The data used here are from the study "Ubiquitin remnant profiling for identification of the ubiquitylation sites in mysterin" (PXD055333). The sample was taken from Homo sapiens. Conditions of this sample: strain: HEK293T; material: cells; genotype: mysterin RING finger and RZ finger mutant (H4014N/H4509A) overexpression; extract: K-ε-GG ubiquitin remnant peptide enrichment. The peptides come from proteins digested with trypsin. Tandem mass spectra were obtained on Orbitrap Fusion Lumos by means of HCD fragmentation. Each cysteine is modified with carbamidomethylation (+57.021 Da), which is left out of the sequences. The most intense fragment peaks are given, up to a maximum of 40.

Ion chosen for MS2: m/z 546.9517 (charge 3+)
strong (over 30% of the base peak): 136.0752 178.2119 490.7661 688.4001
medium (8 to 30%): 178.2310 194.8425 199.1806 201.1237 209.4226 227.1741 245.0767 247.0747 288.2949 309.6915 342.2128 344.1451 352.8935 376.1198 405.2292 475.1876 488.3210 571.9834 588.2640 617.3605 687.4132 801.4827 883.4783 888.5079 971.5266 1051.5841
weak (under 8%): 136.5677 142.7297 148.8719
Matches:
- MDEVLYSIAEK(gg)VK (good)
- MDEVLYSIAEKVK(gg) (speculative)
The site of the modification is ambiguous.
Modified residues: a diglycine remnant of ubiquitin on K11
Calculated monoisotopic mass: 1637.8335 Da
Error: -0.1 ppm
Protein match: Thioredoxin-like protein 4A (TXNL4A, P83876)
Position in protein: 41-53
Precursor neutral mass: 1637.833 Da
Order not fixed by the main ion series: M1-D2, K11-K13
Peak assignments, assuming the first: 136.0752 = immonium Y; 201.1237 = internal SI; 245.0767 = internal DE; 247.0747 = b2; 342.2128 = internal K(gg)V; 344.1451 = internal DEV; 376.1198 = b3; 475.1876 = b4; 488.3210 = y3; 588.2640 = b5; 617.3605 = y4; 688.4001 = y5; 801.4827 = y6; 888.5079 = y7; 1051.5841 = y8